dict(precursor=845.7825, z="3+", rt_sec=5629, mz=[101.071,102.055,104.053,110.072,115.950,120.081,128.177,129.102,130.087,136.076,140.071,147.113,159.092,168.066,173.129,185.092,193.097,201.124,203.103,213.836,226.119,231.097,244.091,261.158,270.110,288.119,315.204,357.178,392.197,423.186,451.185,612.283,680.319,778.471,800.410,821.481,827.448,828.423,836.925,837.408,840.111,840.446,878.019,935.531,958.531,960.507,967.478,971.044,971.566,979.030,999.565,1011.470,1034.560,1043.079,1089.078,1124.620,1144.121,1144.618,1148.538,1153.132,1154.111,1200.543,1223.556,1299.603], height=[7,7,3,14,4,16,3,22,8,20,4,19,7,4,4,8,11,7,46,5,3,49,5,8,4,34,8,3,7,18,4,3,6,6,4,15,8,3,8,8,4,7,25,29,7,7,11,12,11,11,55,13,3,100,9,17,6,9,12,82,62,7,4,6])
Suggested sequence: TEGYSGADISIIVRDSLMQPVRK
Est. probability: 0.90
Other possibilities: none
Modifications: none
Elemental formula: C109H183N31O36S
Calculated mass: 2534.3163 Da
Mass error: +3.7 ppm
Intensity explained: 67%
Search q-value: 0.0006
Protein's organism: Mus musculus
Observed mass: 2534.326 Da
Residues whose order the peaks leave open: T1-E2, S10-R22
Ion assignments:
mz,ion
101.071,immonium Q
102.055,immonium E
104.053,immonium M
129.102,y1-H2O
130.087,y1-NH3
136.076,immonium Y
147.113,y1
173.129,int(IS-CO)
201.124,int(IS)
203.103,a2
226.119,int(QP)
231.097,b2
244.091,int(GAD)
270.110,b3-H2O
288.119,b3
357.178,int(GADI)
423.186,a4
451.185,b4
821.481,y14²⁺
840.111,prec-NH3³⁺
840.446,prec-NH3³⁺ iso1
878.019,y15²⁺
935.531,y16²⁺
971.044,y17²⁺
999.565,y18²⁺
1034.560,y19-NH3²⁺
1043.079,y19²⁺
1124.620,y20²⁺
1144.121,y21-H2O²⁺
1144.618,y21-NH3²⁺
1153.132,y21²⁺

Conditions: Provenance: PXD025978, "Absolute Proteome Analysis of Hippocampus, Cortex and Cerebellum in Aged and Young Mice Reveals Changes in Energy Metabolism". Sample source (organism): Mus musculus. Sample conditions: strain: C57BL/10J; extract: SDS lysate, MED FASP LysC and trypsin digest. The digesting enzyme was trypsin. Mass spectrometer: Q Exactive HF. Fragmentation method: HCD.